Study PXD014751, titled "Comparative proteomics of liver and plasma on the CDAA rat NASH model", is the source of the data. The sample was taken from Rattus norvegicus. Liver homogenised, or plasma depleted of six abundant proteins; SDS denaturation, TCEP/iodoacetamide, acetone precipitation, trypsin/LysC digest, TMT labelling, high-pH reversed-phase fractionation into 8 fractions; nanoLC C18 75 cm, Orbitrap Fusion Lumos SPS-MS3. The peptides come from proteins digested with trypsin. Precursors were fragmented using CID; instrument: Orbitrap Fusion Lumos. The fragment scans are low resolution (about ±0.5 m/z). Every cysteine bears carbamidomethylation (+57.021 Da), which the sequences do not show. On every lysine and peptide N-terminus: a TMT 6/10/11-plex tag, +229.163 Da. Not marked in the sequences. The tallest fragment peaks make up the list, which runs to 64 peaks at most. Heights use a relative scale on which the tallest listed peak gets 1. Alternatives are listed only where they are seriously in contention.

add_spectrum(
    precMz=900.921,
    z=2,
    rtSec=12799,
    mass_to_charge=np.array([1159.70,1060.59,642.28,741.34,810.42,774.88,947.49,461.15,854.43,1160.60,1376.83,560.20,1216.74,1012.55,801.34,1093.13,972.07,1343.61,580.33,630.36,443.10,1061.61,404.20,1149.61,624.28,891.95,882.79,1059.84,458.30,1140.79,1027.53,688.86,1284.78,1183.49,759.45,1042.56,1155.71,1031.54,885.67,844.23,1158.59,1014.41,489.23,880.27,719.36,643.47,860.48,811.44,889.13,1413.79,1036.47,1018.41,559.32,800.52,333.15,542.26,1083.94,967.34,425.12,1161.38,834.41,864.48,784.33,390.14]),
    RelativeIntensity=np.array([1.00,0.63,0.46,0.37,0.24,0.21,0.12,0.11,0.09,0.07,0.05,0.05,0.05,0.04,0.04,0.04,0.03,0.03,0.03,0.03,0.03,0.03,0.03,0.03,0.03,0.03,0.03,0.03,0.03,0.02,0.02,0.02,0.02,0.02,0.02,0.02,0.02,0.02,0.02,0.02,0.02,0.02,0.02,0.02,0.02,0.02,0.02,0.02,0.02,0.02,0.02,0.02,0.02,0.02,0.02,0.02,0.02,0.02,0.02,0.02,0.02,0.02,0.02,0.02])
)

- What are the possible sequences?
  1. DITCDLIVGCDGAY (99%)

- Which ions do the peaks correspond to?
  642.28: y6, 741.34: y7, 854.43: y8, 1343.61: y12, 458.30: b2, 834.41: b5, 947.49: b6, 1060.59: b7, 1159.70: b8, 1216.74: b9, 1376.83: b10, 624.28: y6-H2O, 1042.56: b7-H2O, 891.95: precursor-H2O++, 643.47: y6 iso1, 1061.61: b7 iso1, 1160.60: b8 iso1

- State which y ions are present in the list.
  y6, y7, y8 and y12.

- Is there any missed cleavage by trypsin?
  It has none.